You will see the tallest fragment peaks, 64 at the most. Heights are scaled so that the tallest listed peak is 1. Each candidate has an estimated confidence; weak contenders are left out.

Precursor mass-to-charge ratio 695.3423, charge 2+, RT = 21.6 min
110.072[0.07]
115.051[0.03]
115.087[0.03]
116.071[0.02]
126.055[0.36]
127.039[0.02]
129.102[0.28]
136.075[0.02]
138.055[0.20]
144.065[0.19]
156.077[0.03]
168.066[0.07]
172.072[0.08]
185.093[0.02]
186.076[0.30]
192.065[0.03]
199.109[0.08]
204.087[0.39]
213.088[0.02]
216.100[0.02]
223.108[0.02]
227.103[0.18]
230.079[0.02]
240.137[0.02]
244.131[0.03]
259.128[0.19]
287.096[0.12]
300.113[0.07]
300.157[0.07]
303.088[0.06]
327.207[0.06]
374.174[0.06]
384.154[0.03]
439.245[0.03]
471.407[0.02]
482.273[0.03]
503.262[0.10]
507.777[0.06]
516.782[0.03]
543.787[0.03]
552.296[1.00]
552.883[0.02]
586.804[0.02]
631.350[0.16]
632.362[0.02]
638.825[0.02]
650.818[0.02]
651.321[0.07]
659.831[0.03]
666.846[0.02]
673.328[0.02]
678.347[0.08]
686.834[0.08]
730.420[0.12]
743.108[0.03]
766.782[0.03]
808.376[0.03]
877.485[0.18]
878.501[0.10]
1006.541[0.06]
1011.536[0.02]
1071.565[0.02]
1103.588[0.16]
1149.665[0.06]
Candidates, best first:
* GGGDPEFVKRQEA, confident, 99%
Mods: none
Elemental formula: C59H92N18O21
Monoisotopic mass: 1388.6684 Da
Backbone bonds with an ion: 9 of 12
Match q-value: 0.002
Protein's organism: Diaphorina citri
Annotated peaks: 115.05 -> b2; 172.07 -> b3; 230.08 -> internal GGD; 287.10 -> b4; 374.17 -> internal PEF; 384.15 -> b5; 439.25 -> y7++; 503.26 -> y4; 543.79 -> y9-NH3++; 552.30 -> y9++; 631.35 -> y5; 650.82 -> b12++; 686.83 -> p-NH3++; 730.42 -> y6; 877.49 -> y7; 1006.54 -> y8; 1103.59 -> y9

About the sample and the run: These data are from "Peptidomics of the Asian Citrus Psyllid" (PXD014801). Sample: Diaphorina citri. No protease was added before measurement. Note that the instrument was Orbitrap Fusion Lumos.